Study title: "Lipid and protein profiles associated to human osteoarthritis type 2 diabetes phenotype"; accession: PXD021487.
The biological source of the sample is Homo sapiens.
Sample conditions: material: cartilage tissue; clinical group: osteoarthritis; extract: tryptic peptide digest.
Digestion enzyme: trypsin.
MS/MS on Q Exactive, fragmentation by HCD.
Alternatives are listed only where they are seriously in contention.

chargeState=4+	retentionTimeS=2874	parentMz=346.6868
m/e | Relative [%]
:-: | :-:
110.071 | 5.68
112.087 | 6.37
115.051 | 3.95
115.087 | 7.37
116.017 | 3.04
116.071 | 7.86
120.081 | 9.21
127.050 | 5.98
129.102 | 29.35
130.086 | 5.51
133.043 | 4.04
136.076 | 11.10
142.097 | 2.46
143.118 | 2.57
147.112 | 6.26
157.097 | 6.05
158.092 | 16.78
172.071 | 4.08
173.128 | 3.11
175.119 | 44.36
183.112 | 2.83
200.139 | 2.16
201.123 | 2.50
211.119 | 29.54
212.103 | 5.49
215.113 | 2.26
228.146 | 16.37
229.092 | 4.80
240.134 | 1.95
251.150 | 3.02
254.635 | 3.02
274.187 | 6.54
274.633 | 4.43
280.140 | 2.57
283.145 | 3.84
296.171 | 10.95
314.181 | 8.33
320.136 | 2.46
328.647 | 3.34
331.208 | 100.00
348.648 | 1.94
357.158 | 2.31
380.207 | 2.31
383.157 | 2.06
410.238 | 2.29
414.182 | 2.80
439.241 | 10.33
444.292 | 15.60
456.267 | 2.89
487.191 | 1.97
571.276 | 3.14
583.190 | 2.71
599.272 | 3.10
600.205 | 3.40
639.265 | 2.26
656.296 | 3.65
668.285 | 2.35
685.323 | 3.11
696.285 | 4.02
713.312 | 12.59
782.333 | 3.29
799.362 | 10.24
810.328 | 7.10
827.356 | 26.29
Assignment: ARPNC(cam)GGNLLGVR
Conf.: 0.99
Modified residues: carbamidomethylation on C5
Monoisotopic mass: 1382.7201 Da
Matched intensity: 75%
Backbone bonds with an ion: 10 of 12
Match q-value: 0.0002
Protein match: Aggrecan core protein (ACAN, P16112)
Location: 314-326
Neutral mass: 1382.718 Da
Matched peaks: immonium R-17 = 112.087, internal GG = 115.051, internal GV-28 = 129.102, immonium C(cam) = 133.043, internal GV = 157.097, y1-17 = 158.092, internal GN = 172.071, y1 = 175.119, b2-17 = 211.119, internal PN = 212.103, b2 = 228.146, internal GGN = 229.092, y2 = 274.187, y3-17 = 314.181, b6-17^2+ = 320.136, b6^2+ = 328.647, y3 = 331.208, b7-17^2+ = 348.648, b7^2+ = 357.158, b8^2+ = 414.182, b4 = 439.241, y4 = 444.292, a5 = 571.276, b5 = 599.272, b6-17 = 639.265, b6 = 656.296, a7 = 685.323, b7-17 = 696.285, b7 = 713.312, a8 = 799.362, b8-17 = 810.328, b8 = 827.356